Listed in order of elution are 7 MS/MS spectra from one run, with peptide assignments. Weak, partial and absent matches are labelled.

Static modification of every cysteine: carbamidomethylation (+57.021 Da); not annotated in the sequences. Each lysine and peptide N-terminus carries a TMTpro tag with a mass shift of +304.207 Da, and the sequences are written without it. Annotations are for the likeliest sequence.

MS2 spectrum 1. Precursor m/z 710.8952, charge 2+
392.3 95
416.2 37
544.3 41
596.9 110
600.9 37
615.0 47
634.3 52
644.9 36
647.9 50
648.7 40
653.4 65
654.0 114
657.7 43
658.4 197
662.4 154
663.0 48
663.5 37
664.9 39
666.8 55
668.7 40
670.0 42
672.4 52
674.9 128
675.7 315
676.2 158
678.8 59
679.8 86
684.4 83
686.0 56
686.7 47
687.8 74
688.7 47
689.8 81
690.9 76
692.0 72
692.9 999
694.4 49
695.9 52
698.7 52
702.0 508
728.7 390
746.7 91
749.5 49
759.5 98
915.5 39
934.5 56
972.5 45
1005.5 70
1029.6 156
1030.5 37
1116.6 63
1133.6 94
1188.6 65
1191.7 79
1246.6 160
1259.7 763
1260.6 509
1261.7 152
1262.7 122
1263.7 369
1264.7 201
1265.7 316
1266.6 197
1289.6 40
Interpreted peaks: y4 = 416.2 | y7 +GQA = 672.4 | y8 +S = 759.5 | y10 +GV = 915.5 | y11 +G = 972.5 | y12 +G = 1029.6 | b1 +S = 392.3 | b5 = 662.4 | b6 +S = 749.5 | b8 +GQ = 934.5 | b9 +A = 1005.5 | b11 +GA = 1133.6 | b12 +L = 1246.6 | b11-NH3 = 1116.6 | p-H2O²⁺ = 702.0 | y12 13C = 1030.5
Putative IDs:
1. SGGGVSGQAGALR [very high, 99%]
Chemical formula: C52[13C]7H102N18[15N]2O20; Taxon: Streptomyces formicae

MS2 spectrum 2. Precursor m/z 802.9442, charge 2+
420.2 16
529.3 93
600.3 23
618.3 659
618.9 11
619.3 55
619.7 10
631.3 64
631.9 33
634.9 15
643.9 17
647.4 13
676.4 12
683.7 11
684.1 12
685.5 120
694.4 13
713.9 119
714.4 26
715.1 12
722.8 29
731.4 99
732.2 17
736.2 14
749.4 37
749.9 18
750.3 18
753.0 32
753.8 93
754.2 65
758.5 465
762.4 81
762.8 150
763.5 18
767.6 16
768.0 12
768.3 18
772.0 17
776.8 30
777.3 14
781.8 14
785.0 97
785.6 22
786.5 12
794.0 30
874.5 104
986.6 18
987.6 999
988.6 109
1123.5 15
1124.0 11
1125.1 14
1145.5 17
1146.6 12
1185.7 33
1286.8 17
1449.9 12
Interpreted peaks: y7 = 618.3 | y8 +I = 731.4 | b6 = 874.5 | b7 +I = 987.6 | b9 +PT = 1185.7 | y7-H2O = 600.3 | y8-NH3 = 714.4 | p-H2O²⁺ = 794.0 | b7 13C = 988.6
Putative IDs:
1. AAAENIIPTTTGAA [high, 90%]
Chemical formula: C63[13C]7H118N16[15N]2O24; Taxon: Streptomyces formicae

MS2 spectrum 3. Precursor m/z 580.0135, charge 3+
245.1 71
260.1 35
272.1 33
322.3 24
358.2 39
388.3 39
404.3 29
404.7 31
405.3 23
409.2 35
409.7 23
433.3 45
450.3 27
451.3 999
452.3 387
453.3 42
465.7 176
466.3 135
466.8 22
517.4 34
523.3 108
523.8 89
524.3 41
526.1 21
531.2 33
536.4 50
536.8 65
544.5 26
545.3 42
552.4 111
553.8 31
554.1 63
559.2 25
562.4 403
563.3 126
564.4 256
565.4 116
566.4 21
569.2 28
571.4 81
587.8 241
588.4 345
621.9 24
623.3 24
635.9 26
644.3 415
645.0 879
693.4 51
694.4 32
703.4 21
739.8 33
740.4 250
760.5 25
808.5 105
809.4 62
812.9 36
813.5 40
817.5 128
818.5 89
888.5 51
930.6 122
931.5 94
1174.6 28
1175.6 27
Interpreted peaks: y1 +K = 451.3 | y2 +L = 564.4 | y3 +E = 693.4 | y4 +D = 808.5 | y4²⁺ = 404.7 | b1 +V = 404.3 | b2 +I = 517.4 | b3 +A = 588.4 | b4 +N(+0.98) = 703.4 | b5 +G = 760.5 | b6 +G = 817.5 | b6²⁺ = 409.2 | b7 +I = 930.6 | b7²⁺ = 465.7 | b8²⁺ +D = 523.3 | b9 +E = 1174.6 | b9²⁺ = 587.8 | b10²⁺ +L = 644.3 | y1-H2O = 433.3 | b3-NH3 = 571.4 | y1 13C = 452.3 | y2 13C = 565.4 | y4 13C = 809.4
Putative IDs:
1. VIAN(+0.98)GGIDELK [very high, 99%]
Chemical formula: C65[13C]14H134N14[15N]4O24; Taxon: Streptomyces formicae

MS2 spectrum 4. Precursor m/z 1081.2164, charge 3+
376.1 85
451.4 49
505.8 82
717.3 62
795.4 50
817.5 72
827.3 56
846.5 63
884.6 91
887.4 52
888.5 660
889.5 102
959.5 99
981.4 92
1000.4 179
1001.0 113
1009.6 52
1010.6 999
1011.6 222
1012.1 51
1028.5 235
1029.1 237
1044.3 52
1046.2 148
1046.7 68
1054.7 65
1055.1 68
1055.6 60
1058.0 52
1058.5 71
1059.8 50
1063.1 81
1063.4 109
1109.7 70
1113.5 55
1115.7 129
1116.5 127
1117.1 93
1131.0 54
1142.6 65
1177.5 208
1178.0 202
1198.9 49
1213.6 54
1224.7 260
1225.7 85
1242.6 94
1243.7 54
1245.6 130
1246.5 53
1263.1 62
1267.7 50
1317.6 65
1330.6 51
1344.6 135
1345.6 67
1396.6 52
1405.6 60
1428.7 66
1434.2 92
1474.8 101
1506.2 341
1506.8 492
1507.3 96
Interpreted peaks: y1 +K = 451.4 | y6 = 1010.6 | y6²⁺ = 505.8 | y7 +V = 1109.7 | y8 +D = 1224.7 | y18²⁺ = 1177.5 | b1 +A = 376.1 | b6 = 817.5 | b7 +A = 888.5 | b10 +PGA = 1113.5 | b11 +E = 1242.6 | b12 +W = 1428.7 | b17²⁺ = 1009.6 | b18-H2O²⁺ = 1058.0 | y14²⁺ or b17-H2O²⁺ = 1000.4 | b7 13C = 889.5 | y6 13C = 1011.6 | y8 13C = 1225.7 | b11 13C = 1243.7
Putative IDs:
1. APEGGTAPGAEWQCSTLDVPLDYAK [high, 90%]
Chemical formula: C131[13C]14H223N31[15N]4O46S; Taxon: Streptomyces formicae

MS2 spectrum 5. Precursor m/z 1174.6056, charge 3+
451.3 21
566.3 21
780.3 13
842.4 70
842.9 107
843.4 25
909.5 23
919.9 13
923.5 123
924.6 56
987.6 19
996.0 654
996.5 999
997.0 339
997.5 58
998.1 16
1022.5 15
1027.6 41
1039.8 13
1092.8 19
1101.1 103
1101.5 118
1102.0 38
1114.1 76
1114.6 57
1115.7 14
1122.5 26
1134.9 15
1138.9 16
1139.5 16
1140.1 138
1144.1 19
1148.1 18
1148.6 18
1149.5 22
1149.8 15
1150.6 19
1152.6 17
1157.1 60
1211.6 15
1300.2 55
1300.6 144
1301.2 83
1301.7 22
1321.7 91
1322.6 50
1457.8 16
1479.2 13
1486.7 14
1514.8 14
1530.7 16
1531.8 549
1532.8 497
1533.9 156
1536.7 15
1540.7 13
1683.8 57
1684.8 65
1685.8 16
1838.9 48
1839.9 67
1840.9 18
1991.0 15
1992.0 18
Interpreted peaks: y1 +K = 451.3 | y2 +D = 566.3 | y5 +EDV = 909.5 | y12 = 1683.8 | y12²⁺ = 842.9 | y15 +PPL = 1991.0 | y15²⁺ = 996.5 | y17²⁺ +PL = 1101.5 | y21²⁺ = 1300.6 | b6 = 923.5 | b10 = 1321.7 | b12 +PL = 1531.8 | b15 +PPL = 1838.9 | b6 13C = 924.6 | b10 13C = 1322.6 | b12 13C = 1532.8 | y12 13C = 1684.8 | b15 13C = 1839.9 | y15 13C = 1992.0
Putative IDs:
1. FVDSGLPEGDPLPPLPEGCFALEDVDK [high, 90%]
Chemical formula: C147[13C]14H247N31[15N]4O50S; Taxon: Streptomyces formicae

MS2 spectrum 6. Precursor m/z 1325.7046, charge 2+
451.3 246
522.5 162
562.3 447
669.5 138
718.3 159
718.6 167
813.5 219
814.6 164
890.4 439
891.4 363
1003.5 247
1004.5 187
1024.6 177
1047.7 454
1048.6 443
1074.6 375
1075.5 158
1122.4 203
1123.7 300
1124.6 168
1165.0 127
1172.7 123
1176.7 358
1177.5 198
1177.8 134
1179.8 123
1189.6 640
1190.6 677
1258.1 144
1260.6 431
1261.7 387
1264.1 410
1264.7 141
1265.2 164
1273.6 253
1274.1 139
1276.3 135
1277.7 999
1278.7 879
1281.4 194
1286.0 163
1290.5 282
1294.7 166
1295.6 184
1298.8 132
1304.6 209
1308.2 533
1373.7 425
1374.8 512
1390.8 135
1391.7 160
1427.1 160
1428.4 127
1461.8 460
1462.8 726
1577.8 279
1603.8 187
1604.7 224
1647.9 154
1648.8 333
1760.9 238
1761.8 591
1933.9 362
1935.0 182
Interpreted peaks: y1 +K = 451.3 | y2 +A = 522.5 | y3 +F = 669.5 | y5 +GS = 813.5 | y7 +SF = 1047.7 | y8 +E = 1176.7 | y9 +T = 1277.7 | y10 +I = 1390.8 | y11 +A = 1461.8 | y13 +AD = 1647.9 | y14 +L = 1760.9 | b3 +AAD = 562.3 | b5 +GV = 718.6 | b7 +GD = 890.4 | b8 +L = 1003.5 | b9 +A = 1074.6 | b10 +D = 1189.6 | b11 +A = 1260.6 | b12 +I = 1373.7 | b14 +TE = 1603.8 | b8 13C = 1004.5 | b9 13C = 1075.5 | b11 13C = 1261.7 | y9 13C = 1278.7 | b14 13C = 1604.7
Putative IDs:
1. AADGVGDLADAITESFGSFAK [high, 90%]
Chemical formula: C105[13C]14H186N24[15N]4O39; Taxon: Streptomyces formicae

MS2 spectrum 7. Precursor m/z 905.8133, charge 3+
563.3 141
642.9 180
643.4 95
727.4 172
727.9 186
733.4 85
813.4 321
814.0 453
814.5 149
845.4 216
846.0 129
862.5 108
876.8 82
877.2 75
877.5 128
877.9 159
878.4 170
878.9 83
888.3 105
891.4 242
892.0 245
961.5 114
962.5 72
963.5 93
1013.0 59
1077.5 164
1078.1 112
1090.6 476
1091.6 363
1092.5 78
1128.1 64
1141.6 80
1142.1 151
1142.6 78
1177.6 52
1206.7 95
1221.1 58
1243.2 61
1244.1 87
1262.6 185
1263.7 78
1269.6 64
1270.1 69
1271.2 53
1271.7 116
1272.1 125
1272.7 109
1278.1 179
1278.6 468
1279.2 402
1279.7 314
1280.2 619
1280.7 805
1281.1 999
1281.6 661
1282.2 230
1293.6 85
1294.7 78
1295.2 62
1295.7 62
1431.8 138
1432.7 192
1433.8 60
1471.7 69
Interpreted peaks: y5 = 563.3 | y8 +GLE = 862.5 | y9 +V = 961.5 | y10 +E = 1090.6 | y13 +LLD = 1431.8 | y16²⁺ +ALD(+21.98) = 876.8 | y21²⁺ = 1141.6 | b4 = 733.4 | b6 +TE = 963.5 | b12²⁺ = 813.4 | b13²⁺ +E = 878.4 | b17²⁺ = 1077.5 | y8-NH3 = 845.4 | y9 13C = 962.5 | y10 13C = 1091.6
Putative IDs:
1. ETVVTEALDLLDEVGLETVSTR plus a sodium ion in place of a proton (+21.982 Da), site not determined [low, 40%]

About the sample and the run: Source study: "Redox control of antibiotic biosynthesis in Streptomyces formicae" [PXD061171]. Sample: Streptomyces formicae. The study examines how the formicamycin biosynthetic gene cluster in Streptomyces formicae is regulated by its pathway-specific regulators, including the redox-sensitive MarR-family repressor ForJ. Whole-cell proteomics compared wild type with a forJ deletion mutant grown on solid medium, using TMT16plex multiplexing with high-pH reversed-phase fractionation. Sample conditions: material: whole-cell biomass; medium: SFM agar; time: 5 days growth. The protease used was trypsin. Instrument used: Orbitrap Eclipse. Fragmentation used: CID. Expect fragment mass errors of up to 0.5 m/z.